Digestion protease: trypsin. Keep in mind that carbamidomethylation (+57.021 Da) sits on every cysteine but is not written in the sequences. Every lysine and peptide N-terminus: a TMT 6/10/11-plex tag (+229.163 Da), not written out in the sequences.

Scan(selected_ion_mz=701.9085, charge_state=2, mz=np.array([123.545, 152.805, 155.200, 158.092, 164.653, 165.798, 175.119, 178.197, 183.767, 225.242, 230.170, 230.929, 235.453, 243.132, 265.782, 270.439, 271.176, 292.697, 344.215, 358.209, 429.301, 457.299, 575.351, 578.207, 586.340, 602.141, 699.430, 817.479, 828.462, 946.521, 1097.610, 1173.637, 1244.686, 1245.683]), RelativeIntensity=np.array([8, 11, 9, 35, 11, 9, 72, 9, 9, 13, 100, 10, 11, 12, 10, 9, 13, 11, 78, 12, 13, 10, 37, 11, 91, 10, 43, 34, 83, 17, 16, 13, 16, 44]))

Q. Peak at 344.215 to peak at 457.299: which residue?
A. Gap 113.084: leucine or isoleucine (L/I), residue mass 113.084.

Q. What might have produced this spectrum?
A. NLEIELSSLR
Probability: 99%

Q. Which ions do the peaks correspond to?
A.
y1-NH3 158.092
y1 175.119
cleaved tag 230.170
int(LE) 243.132
y2-NH3 271.176
b1 344.215
y3-NH3 358.209
a2 429.301
b2 457.299
y5 575.351
b3 586.340
b4 699.430
y7 817.479
b5 828.462
y8 946.521
b8-H2O 1097.610

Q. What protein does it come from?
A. Tyrosine-protein kinase JAK2 (JAK2, O60674), residues 351 to 360.

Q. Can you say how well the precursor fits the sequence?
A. Using the theoretical m/z of 701.9088, one obtains an error of -0.4 ppm.

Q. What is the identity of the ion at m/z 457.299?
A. At m/z 457.299 the ion is b2, which denotes the first 2 residues (NL), charge 1+.